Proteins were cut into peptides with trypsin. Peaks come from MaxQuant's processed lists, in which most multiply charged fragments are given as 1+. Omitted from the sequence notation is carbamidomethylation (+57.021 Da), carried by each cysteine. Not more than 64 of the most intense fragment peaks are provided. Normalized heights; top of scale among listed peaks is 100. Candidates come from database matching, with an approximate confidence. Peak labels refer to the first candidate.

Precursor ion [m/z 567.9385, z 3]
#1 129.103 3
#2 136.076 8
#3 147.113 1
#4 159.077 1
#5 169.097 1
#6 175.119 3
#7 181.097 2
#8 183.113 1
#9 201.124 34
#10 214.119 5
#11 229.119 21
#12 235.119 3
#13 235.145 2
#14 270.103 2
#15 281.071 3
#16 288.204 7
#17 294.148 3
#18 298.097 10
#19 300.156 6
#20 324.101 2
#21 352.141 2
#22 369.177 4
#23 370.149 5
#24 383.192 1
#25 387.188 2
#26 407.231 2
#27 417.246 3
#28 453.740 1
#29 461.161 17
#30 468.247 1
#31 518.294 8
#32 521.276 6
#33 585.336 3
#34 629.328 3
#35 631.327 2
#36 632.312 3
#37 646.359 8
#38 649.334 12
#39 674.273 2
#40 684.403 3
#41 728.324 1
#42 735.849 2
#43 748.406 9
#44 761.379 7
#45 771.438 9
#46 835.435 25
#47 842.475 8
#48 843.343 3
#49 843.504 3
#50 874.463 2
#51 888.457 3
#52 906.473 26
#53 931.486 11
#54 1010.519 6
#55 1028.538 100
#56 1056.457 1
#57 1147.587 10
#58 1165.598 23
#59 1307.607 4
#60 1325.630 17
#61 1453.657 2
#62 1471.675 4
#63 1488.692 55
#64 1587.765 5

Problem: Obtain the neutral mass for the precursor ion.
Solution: With 1.00728 as the proton mass, (m/z − 1.00728) × 3 = 1700.794 Da.

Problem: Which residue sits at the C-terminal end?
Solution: That is arginine (R).

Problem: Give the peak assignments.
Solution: Imm-Y at 136.076 | y1+ at 175.119 | LD-CO internal at 201.124 | b3+ at 214.119 | LD internal at 229.119 | HP internal at 235.119 | CH-CO internal at 270.103 | y2+ at 288.204 | CH internal at 298.097 | YC internal at 324.101 | PGLD internal at 383.192 | y3+ at 417.246 | YCH internal at 461.161 | y4+ at 518.294 | y5-NH3+ at 629.328 | y5+ at 646.359 | b6+ at 674.273 | y12-H2O++ at 735.849 | y6+ at 761.379 | y7+ at 874.463 | y8+ at 931.486 | y9-H2O+ at 1010.519 | y9+ at 1028.538 | b10+ at 1056.457 | y10-H2O+ at 1147.587 | y10+ at 1165.598 | y11-H2O+ at 1307.607 | y11+ at 1325.630 | y12-NH3+ at 1471.675 | y12+ at 1488.692 | y13+ at 1587.765

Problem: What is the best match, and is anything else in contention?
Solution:
#1 GGVYCHPGLDQTELR (prob. 99%)

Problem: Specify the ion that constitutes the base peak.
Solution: m/z: 1028.538 | Ion: y9+ | Description: the last 9 residues (PGLDQTELR), charge 1+